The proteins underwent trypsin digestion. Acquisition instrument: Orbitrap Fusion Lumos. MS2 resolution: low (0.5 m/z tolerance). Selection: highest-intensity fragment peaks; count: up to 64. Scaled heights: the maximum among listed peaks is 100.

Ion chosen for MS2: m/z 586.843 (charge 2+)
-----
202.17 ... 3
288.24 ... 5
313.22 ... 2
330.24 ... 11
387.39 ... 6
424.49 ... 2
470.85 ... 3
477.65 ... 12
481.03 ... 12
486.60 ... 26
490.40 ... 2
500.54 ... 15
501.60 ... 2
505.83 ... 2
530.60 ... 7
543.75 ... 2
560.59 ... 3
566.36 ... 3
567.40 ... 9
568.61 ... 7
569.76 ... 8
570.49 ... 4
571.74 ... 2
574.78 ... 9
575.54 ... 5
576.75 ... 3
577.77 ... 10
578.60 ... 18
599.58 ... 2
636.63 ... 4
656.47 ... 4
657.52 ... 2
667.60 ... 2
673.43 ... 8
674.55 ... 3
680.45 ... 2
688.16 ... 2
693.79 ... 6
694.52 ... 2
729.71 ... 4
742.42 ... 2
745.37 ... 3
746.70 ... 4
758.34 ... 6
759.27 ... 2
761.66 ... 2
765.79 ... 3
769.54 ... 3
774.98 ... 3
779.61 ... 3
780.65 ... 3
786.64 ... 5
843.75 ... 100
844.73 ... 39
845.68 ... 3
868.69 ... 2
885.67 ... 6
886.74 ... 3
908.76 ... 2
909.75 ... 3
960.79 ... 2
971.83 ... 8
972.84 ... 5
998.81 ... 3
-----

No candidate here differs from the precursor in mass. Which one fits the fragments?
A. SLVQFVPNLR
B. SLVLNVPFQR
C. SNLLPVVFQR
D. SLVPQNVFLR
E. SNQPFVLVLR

The peptide is SNQPFVLVLR (E). How many b and y ions match? 9 for A, 4 for B, 6 for C, 6 for D and 15 for E.

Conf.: confident, 99%
Fragment matches:
288.24 → y2
387.39 → y3
500.54 → y4
599.58 → y5
746.70 → y6
843.75 → y7
971.83 → y8
486.60 → y8(2+)
202.17 → b2
330.24 → b3
673.43 → b6
786.64 → b7
885.67 → b8
998.81 → b9
729.71 → y6-17
313.22 → b3-17
656.47 → b6-17
769.54 → b7-17
868.69 → b8-17
577.77 → parent-18(2+)
501.60 → y4 isotope
657.52 → b6-17 isotope
674.55 → b6 isotope
844.73 → y7 isotope
886.74 → b8 isotope
972.84 → y8 isotope